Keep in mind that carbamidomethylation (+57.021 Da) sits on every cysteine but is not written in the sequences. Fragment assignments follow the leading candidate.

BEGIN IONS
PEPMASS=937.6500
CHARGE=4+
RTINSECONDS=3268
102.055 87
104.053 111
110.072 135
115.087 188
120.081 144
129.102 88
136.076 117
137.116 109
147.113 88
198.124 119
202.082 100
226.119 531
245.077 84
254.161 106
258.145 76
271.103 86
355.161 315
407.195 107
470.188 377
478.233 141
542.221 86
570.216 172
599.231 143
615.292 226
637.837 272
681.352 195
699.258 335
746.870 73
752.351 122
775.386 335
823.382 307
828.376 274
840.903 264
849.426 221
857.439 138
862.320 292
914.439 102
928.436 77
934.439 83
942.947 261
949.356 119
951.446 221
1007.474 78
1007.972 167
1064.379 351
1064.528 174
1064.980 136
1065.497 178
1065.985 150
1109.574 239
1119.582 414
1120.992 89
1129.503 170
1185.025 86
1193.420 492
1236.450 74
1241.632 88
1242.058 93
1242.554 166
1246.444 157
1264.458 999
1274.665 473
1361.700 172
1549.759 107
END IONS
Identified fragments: {"y(1)": 147.113, "y(3)": 407.195, "y(4)": 478.233, "y(5)": 615.292, "y(6)": 752.351, "y(7)": 823.382, "y(8)": 951.446, "y(9)": 1064.528, "y(11)": 1274.665, "y(11)++": 637.837, "y(12)": 1361.700, "y(12)++": 681.352, "y(13)++": 746.870, "y(14)": 1549.759, "y(14)++": 775.386, "y(15)++": 840.903, "y(16)++": 914.439, "y(17)++": 942.947, "y(18)++": 1007.474, "y(19)++": 1064.980, "y(20)++": 1129.503, "y(22)++": 1242.058, "y(22)+++": 828.376, "b(5)": 570.216, "b(6)": 699.258, "b(7)": 862.320, "b(8)": 949.356, "b(9)": 1064.379, "b(10)": 1193.420, "b(11)": 1264.458, "y(1)-H2O": 129.102, "y(2)-H2O": 258.145, "y(17)-NH3++": 934.439, "y(20)-NH3++": 1120.992, "y(21)-NH3++": 1185.025, "b(11)-H2O": 1246.444, "a(5)": 542.221, "PQ-CO internal": 198.124, "PQ internal": 226.119, "DE internal": 245.077, "PQE internal": 355.161, "PQED internal": 470.188, "PQEDE internal": 599.231, "imm. E": 102.055, "imm. M": 104.053, "imm. H": 110.072, "imm. F": 120.081, "imm. Y": 136.076, "y(18)++ isotope": 1007.972, "y(22)++ isotope": 1242.554}
Sequence: SSEEHEYSDEAPQEDEGFMGMSPLLQAHHAMEK via the M+1 peak
Confidence: 0.90
Modified residues: none | Elemental formula: C157H232N42O59S3 | Explained intensity: 83% | Bonds covered: 25 of 32 | Source protein: Adiponectin receptor protein 2 (ADIPOR2, Q86V24) | Location: 58-90 | Taxon: Homo sapiens

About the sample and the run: Taxonomy: Homo sapiens. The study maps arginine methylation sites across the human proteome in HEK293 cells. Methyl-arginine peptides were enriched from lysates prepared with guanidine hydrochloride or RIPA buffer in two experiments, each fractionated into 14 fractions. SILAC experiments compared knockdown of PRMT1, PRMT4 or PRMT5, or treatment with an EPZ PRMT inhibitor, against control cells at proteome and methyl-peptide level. The sample: strain: HEK293; material: cells; extract: total proteome; method: SILAC labelling; fraction: 09. Enzyme used for proteolysis: trypsin. How were the ions fragmented? By HCD.